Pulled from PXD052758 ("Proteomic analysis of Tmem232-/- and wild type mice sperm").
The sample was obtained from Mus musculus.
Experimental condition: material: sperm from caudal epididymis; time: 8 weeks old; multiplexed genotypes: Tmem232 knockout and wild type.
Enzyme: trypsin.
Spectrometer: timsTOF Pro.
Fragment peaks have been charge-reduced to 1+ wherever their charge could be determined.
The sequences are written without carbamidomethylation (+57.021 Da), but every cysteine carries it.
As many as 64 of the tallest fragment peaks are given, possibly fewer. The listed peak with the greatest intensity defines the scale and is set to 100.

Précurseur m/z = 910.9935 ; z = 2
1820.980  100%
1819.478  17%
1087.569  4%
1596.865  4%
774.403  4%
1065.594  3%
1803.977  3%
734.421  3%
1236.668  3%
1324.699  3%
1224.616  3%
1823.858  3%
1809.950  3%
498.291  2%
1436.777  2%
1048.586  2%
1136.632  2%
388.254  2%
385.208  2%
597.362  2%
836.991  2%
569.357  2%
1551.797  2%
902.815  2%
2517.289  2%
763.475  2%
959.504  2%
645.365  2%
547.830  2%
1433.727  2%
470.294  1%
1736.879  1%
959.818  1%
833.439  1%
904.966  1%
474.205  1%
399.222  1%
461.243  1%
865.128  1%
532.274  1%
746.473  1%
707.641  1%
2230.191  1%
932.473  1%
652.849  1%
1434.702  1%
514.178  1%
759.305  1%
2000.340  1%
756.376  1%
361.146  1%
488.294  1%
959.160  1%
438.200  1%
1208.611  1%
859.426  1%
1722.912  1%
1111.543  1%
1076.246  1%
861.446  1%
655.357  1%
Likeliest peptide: VGIDLVHDVVEQELQK
Reliability: 0.90
Formula: C80H133N21O27; Calculated monoisotopic mass: 1819.9680 Da; Precursor mass error: +2.5 ppm; Bond coverage: 10 of 15; Protein's organism: Mus musculus; Precursor neutral mass: 1819.972 Da
Interpreted peaks: 385.208 b4, 388.254 y3, 470.294 a5, 498.291 b5, 597.362 b6, 645.365 y5, 652.849 b12²⁺, 734.421 b7, 756.376 y6-H2O, 774.403 y6, 861.446 y15²⁺, 1087.569 y9, 1224.616 y10, 1433.727 b13, 1436.777 y12, 1551.797 y13, 1820.980 parent